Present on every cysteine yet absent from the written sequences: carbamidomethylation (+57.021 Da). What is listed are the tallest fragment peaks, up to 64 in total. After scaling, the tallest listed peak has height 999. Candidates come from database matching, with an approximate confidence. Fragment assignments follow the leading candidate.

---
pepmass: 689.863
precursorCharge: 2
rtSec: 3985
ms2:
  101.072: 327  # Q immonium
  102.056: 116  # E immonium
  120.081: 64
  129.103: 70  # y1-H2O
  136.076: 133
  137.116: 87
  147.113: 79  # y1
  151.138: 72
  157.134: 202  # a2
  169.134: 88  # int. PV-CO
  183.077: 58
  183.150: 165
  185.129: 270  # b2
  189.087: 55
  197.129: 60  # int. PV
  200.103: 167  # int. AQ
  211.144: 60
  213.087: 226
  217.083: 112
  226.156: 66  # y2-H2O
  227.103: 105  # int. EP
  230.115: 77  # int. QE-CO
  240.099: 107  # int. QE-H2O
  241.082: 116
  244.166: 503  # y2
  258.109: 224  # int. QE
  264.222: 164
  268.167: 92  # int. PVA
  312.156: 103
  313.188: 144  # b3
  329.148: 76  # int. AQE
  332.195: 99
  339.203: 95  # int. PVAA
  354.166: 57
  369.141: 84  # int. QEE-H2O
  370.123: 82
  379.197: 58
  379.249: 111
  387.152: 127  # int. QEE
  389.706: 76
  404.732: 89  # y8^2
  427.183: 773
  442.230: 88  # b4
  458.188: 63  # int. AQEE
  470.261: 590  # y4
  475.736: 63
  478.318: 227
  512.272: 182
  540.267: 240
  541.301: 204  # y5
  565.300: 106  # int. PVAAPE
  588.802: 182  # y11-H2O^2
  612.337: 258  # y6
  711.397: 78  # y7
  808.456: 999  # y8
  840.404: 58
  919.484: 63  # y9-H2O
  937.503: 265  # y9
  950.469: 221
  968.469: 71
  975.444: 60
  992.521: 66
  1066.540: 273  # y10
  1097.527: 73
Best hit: LAQEEPVAAPEPK 99%
Modifications: none; Chemical formula: C61H99N15O21; Explained intensity: 62%; Cleavages seen: 10 of 12; Protein: Serine/arginine repetitive matrix protein 1 (SRRM1, Q8IYB3); Residues: 857-869; Protein's organism: Homo sapiens; Measured neutral mass: 1377.711 Da; Order not shown by the fragments: L1-A2, P10-E11

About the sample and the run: Sample from Homo sapiens. Conditions of this sample: material: cultured cells; method: SILAC triplex (light, medium, heavy), Q Exactive HCD DDA; mixed cell types: embryonic stem cells, embryonic stem cell-derived MSC, bone marrow-derived MSC; extract: cytosolic protein fraction; fraction: 1. Fragmentation | HCD.